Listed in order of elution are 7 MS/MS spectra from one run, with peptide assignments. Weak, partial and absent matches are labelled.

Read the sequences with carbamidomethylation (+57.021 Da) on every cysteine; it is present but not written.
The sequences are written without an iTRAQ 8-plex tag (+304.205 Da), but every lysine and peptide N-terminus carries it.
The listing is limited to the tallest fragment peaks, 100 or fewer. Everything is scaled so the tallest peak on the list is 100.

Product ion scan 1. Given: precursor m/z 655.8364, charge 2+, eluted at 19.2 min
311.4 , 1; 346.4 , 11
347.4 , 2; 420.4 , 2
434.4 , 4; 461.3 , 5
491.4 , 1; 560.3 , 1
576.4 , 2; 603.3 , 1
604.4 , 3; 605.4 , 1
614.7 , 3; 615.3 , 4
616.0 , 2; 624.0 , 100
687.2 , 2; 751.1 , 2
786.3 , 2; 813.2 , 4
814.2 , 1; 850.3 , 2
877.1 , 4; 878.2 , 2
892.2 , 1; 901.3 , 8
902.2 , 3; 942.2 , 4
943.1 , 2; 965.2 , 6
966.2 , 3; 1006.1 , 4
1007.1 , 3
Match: EGIM[Oxidation]VN[Deamidated]GNR
Certainty: almost certain
Modifications: oxidation on M4 and deamidation on N6; Intensity explained: 13%; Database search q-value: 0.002
Peak annotations:
- y3, 346.4
- b1, 434.4
- b3, 604.4
- b3 13C, 605.4
- y8, 877.1
- y8 13C, 878.2

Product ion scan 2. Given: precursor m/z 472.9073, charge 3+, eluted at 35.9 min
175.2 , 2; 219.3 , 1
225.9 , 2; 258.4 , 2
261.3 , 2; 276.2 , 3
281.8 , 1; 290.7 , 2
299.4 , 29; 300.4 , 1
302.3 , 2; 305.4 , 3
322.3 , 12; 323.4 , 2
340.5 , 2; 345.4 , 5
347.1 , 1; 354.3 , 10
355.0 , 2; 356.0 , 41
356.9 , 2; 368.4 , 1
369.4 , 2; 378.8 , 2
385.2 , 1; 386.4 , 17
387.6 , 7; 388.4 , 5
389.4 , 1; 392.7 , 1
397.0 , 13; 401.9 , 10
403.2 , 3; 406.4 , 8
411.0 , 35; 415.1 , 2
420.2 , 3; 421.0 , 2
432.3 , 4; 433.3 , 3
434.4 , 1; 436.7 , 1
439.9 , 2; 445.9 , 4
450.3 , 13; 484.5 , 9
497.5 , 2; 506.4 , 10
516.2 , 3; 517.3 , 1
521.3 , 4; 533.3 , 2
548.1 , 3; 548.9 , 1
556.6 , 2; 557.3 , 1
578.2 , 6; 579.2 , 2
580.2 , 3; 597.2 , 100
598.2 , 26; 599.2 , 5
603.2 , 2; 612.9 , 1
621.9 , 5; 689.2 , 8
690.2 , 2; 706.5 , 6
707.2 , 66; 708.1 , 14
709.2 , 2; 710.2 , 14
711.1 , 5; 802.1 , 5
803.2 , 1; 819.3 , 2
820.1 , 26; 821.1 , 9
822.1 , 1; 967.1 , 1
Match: TN[Deamidated]GEIFQM[Oxidation]R
Certainty: almost certain
Modifications: deamidation on N2 and oxidation on M8; Intensity explained: 76%; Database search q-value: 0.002
Peak annotations:
- y4(2+), 299.4
- y2, 322.3
- b4(2+), 354.3
- y5(2+), 356.0
- b5-18(2+), 401.9
- b1, 406.4
- b5(2+), 411.0
- y6(2+), 420.2
- y3, 450.3
- b6(2+), 484.5
- y8(2+), 506.4
- b2, 521.3
- b7(2+), 548.1
- b3, 578.2
- b3 13C, 579.2
- y4-17, 580.2
- y4, 597.2
- y4 13C, 598.2
- b8(2+), 621.9
- b4-18, 689.2
- b4-18 13C, 690.2
- b4, 707.2
- b4 13C, 708.1
- y5, 710.2
- y5 13C, 711.1
- b5, 820.1
- b5 13C, 821.1

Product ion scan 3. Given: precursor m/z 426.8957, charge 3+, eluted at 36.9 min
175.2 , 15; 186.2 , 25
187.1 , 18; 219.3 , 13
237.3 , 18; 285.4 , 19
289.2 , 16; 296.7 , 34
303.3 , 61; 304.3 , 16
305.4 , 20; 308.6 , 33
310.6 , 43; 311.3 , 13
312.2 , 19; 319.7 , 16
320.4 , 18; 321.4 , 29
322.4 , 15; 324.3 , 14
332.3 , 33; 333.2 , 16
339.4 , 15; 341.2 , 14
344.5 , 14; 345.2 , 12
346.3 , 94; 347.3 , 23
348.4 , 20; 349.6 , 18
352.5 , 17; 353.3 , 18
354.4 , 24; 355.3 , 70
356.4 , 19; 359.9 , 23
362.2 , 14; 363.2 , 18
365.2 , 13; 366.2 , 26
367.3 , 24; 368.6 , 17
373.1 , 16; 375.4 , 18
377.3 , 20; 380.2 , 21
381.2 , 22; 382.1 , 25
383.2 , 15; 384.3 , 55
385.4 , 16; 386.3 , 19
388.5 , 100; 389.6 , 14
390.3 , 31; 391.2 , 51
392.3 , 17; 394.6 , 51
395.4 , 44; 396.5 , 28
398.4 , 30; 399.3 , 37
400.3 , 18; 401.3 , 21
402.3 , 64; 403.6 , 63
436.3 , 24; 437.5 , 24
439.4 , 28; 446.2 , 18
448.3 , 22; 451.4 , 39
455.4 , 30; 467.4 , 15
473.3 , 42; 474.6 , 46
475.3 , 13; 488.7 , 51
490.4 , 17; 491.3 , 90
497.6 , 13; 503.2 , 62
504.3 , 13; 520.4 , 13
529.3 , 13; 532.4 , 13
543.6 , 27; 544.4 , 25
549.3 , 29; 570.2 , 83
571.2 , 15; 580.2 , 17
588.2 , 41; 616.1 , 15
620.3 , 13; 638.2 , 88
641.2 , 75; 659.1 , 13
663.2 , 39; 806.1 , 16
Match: DAFAD[Dehydrated]AVQR
Certainty: more likely than not
Peak annotations:
- y1, 175.2
- y4(2+), 237.3
- y2, 303.3
- y6(2+), 321.4
- b4-18(2+), 346.3
- b4(2+), 355.3
- y3-18, 384.3
- y3-18 13C, 385.4
- y3, 402.3
- b5(2+), 403.6
- b6(2+), 439.4
- y4, 473.3
- b7(2+), 488.7
- b2, 491.3
- y5, 570.2
- y5 13C, 571.2
- b3, 638.2
- y6, 641.2

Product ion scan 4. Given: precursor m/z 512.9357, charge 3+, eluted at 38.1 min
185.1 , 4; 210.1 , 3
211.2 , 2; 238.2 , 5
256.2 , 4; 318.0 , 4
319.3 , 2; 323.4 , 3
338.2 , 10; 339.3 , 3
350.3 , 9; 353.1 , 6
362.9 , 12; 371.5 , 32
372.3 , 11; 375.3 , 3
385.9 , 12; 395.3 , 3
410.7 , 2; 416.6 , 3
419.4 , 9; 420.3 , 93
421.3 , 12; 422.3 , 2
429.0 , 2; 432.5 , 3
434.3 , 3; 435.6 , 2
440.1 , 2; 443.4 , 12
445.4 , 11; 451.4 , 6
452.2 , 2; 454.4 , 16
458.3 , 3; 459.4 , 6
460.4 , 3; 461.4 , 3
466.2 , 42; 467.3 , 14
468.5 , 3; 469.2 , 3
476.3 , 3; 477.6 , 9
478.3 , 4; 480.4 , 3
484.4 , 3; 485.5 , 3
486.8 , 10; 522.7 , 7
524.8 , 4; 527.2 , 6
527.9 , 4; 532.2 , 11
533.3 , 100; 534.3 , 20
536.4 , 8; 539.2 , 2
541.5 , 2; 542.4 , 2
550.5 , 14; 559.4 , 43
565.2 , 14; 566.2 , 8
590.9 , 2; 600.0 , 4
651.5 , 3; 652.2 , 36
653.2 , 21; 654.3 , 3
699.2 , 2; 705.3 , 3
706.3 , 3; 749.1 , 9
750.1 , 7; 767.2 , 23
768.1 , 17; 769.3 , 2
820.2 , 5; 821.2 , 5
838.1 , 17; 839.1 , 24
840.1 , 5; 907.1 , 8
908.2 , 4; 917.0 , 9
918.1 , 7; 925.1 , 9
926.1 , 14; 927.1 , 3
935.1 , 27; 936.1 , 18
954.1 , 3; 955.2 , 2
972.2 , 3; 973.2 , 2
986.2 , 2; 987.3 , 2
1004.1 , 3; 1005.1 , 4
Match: DLPS[Dehydrated]ADSVQYR
Certainty: highly likely
Modifications: dehydration on S4; Intensity explained: 39%; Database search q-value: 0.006
Peak annotations:
- y2, 338.2
- b4(2+), 350.3
- b5(2+), 385.9
- b6(2+), 443.4
- y8(2+), 454.4
- y3, 466.2
- y3 13C, 467.3
- b7(2+), 486.8
- b2, 533.3
- b2 13C, 534.3
- b8(2+), 536.4
- y10(2+), 559.4
- y4, 565.2
- y5, 652.2
- b4, 699.2
- y6, 767.2
- y7, 838.1

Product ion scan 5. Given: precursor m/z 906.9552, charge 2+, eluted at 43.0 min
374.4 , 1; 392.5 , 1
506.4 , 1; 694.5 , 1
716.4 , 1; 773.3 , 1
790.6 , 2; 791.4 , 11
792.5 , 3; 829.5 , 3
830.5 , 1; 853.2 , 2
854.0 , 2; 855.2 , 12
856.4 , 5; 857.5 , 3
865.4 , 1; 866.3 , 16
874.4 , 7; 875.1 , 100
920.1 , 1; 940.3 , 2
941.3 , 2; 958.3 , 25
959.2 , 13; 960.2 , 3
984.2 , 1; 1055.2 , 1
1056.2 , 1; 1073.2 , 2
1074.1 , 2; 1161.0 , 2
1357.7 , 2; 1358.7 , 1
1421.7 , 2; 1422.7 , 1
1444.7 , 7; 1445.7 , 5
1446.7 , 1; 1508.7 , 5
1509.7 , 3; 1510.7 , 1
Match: SGGM[Oxidation]SN[Deamidated]ELNNIISR
Certainty: almost certain
Modifications: oxidation on M4 and deamidation on N6; Intensity explained: 24%; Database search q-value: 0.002
Peak annotations:
- y6, 716.4
- y7, 829.5
- y7 13C, 830.5
- b6, 855.2
- b6 13C, 856.4
- y8, 958.3
- y8 13C, 959.2

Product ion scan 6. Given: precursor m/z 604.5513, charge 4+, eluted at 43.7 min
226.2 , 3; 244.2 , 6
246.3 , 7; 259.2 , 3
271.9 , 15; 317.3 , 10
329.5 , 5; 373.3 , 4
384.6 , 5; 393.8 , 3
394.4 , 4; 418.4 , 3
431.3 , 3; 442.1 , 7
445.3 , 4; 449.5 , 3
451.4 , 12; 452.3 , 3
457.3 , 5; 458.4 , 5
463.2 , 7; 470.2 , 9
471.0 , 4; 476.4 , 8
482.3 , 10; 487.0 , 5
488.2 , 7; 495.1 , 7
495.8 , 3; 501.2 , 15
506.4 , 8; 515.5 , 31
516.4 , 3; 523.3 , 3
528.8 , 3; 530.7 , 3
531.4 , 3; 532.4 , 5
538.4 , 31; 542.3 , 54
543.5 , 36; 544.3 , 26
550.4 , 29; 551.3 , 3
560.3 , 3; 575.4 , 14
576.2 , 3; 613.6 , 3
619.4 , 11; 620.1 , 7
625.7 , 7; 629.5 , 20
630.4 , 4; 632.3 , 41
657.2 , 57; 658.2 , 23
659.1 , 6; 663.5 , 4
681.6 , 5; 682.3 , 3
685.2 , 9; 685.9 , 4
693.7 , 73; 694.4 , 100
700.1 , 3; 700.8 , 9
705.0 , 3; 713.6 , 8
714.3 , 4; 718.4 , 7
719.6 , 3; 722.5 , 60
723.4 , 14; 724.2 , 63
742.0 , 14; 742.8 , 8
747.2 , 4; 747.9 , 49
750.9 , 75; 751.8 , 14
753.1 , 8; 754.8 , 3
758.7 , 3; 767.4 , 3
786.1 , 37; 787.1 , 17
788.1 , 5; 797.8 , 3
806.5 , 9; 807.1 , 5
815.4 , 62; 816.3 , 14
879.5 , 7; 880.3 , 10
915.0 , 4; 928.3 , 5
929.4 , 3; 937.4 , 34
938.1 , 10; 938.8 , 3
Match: ILHVN[Deamidated]GFNGEGGEEDPQAAR
Certainty: more likely than not
Could also be: ILHVNGFN[Deamidated]GEGGEEDPQAAR - less likely
Too few site-determining ions to place the modification firmly.
Peak annotations, assuming the first:
- y5(2+), 271.9
- y3, 317.3
- y4, 445.3
- b6(2+), 470.2
- y10(2+), 515.5
- b2, 531.4
- y5, 542.3
- b9(2+), 629.5
- y6, 657.2
- y6 13C, 658.2
- b10(2+), 693.7
- b11(2+), 722.5
- b12-18(2+), 742.0
- b12(2+), 750.9
- y7, 786.1
- y7 13C, 787.1
- b13-18(2+), 806.5
- b13(2+), 815.4
- b14(2+), 880.3
- b15(2+), 937.4

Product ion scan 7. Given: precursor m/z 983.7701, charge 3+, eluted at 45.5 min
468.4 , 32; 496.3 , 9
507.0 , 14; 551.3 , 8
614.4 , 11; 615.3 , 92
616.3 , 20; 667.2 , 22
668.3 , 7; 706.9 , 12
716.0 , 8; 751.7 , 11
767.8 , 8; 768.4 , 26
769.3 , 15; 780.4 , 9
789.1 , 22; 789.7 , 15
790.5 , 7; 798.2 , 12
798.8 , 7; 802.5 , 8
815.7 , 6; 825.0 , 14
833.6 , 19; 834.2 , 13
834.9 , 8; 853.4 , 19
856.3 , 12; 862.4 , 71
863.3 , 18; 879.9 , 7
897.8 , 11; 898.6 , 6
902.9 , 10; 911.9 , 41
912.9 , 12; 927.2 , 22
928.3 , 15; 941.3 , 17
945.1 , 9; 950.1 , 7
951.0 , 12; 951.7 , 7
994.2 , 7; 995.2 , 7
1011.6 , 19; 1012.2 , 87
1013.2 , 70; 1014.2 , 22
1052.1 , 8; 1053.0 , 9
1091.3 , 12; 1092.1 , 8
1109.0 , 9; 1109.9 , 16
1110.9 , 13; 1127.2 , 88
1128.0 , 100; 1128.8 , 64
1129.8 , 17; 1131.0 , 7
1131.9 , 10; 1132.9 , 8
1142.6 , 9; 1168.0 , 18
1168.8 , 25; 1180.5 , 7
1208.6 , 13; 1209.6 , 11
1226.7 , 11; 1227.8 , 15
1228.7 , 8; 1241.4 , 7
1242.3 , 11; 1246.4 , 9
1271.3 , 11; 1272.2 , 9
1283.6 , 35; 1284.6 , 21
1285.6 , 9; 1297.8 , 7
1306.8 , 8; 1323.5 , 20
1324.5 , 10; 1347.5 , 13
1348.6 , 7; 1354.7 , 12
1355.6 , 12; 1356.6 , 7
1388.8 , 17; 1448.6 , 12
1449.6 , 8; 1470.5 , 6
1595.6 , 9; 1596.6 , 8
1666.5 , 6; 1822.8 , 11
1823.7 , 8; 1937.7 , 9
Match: YM[Oxidation]PGSAGM[Dioxidation]DTTMAGVDPFTGNSAYR
Certainty: about even
Could also be: YM[Dioxidation]PGSAGMDTTM[Oxidation]AGVDPFTGNSAYR - less likely; YMP[Oxidation]GSAGM[Dioxidation]DTTMAGVDPFTGNSAYR - less likely
Too few site-determining ions to place the modification firmly.
Peak annotations, assuming the first:
- b1, 468.4
- y4, 496.3
- y9(2+), 507.0
- b2, 615.3
- b2 13C, 616.3
- y6, 667.2
- y6 13C, 668.3
- y7, 768.4
- b12(2+), 798.2
- b13-18(2+), 825.0
- b13(2+), 834.2
- b14-18(2+), 853.4
- b5, 856.3
- b14(2+), 862.4
- b15-18(2+), 902.9
- b15(2+), 911.9
- y19(2+) or y9, 1012.2
- y21(2+) or b18(2+), 1091.3
- y10, 1127.2
- y23(2+), 1168.0
- y11-18, 1208.6
- y11-18 13C, 1209.6
- y11, 1226.7
- b21(2+), 1227.8
- y24(2+), 1241.4
- b22(2+), 1271.3
- y12, 1283.6
- y12 13C, 1284.6
- b23(2+), 1306.8
- y13, 1354.7
- y13 13C, 1355.6
- b12, 1595.6
- b12 13C, 1596.6
- b13, 1666.5
- b15, 1822.8
- b15 13C, 1823.7
- b16, 1937.7

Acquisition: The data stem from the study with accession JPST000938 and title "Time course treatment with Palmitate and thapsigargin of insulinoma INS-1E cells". The origin of the sample is Rattus rattus. Sample conditions: material: INS-1E insulinoma cells; strain: INS-1E. The proteins had been digested by trypsin. The mass spectrometer used was LTQ Orbitrap Velos, with CID as the fragmentation method. Fragment tolerance: 0.5 m/z.